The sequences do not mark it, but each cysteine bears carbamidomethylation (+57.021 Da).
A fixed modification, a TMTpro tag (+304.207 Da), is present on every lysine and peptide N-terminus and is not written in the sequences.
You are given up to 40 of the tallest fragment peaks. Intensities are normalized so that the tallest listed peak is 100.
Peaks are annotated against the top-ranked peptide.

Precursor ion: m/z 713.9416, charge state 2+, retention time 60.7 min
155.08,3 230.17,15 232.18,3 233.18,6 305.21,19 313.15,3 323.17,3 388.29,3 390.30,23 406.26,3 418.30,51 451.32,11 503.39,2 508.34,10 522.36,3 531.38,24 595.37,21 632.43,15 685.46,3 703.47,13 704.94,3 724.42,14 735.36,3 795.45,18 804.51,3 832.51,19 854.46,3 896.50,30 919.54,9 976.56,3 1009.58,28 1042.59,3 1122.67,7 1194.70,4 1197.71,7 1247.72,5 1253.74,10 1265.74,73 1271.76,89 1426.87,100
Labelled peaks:
451.32	y1
508.34	y2
595.37	y3
724.42	y4
795.45	y5
896.50	y6
1009.58	y7
418.30	b1
531.38	b2
632.43	b3
703.47	b4
832.51	b5
919.54	b6
976.56	b7
685.46	b4-H2O
390.30	a1
503.39	a2
804.51	a5
704.94	p-H2O^2
1426.87	p
305.21	cleaved tag
Top hit: IITAESGK, firm
Formula: C51[13C]14H113N11[15N]4O19; Precursor mass error: -0.1 ppm; Share of listed intensity explained: 63%; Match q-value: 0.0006; Source protein: Succinate-semialdehyde dehydrogenase, mitochondrial (Aldh5a1, P51650); Protein's organism: Rattus norvegicus; Measured neutral mass: 1425.869 Da; Residues whose order the peaks leave open: none

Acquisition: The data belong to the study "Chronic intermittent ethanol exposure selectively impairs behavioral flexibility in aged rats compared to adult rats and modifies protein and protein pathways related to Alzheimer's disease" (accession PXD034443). The material is from Rattus norvegicus. Experimental condition: material: hippocampus; time: young adult (8 weeks old at start); tmt mix: ethanol gavage and water gavage rats; fraction: 8. The protease used was trypsin. Tandem mass spectra were obtained on Q Exactive HF.